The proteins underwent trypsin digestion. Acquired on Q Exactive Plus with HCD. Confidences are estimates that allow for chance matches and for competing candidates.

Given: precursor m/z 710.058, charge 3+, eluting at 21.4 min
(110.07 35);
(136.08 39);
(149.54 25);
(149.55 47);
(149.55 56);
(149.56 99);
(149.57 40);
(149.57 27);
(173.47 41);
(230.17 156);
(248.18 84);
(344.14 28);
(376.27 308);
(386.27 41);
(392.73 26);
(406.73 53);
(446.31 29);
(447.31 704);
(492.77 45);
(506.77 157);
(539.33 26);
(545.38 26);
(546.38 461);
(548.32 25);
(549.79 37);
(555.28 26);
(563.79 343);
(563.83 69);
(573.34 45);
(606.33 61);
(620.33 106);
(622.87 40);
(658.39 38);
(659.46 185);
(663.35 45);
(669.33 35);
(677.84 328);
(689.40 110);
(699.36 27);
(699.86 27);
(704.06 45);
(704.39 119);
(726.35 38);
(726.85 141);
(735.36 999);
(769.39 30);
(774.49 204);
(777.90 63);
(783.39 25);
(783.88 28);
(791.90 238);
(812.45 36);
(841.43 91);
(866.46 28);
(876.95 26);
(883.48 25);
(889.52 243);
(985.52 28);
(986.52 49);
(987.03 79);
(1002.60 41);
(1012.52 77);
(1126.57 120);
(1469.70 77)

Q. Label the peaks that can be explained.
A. 230.17 (tag ion), 344.14 (int. LDD), 376.27 (y1), 386.27 (b1), 406.73 (b5++), 447.31 (y2), 506.77 (b7++), 546.38 (y3), 555.28 (b8-NH3++), 563.79 (b8++), 620.33 (b9++), 659.46 (y4), 669.33 (b10-NH3++), 677.84 (b10++), 704.06 (p-H2O+++), 704.39 (p-NH3+++), 726.35 (b11-H2O++), 726.85 (b11-NH3++), 735.36 (b11++), 774.49 (y5), 783.39 (b12-NH3++), 791.90 (b12++), 812.45 (b5), 841.43 (b13++), 866.46 (b6-NH3), 876.95 (b14++), 883.48 (b6), 889.52 (y6), 1002.60 (y7), 1012.52 (b7), 1126.57 (b8), 1469.70 (b11)

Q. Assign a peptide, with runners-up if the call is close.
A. [TMT6plex]-RPAEEAENLDDLVAK[TMT6plex]
Estimated confidence: firm, 99%

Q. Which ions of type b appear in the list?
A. b1, b5, b6, b7, b8, b9, b10, b11, b12, b13 and b14.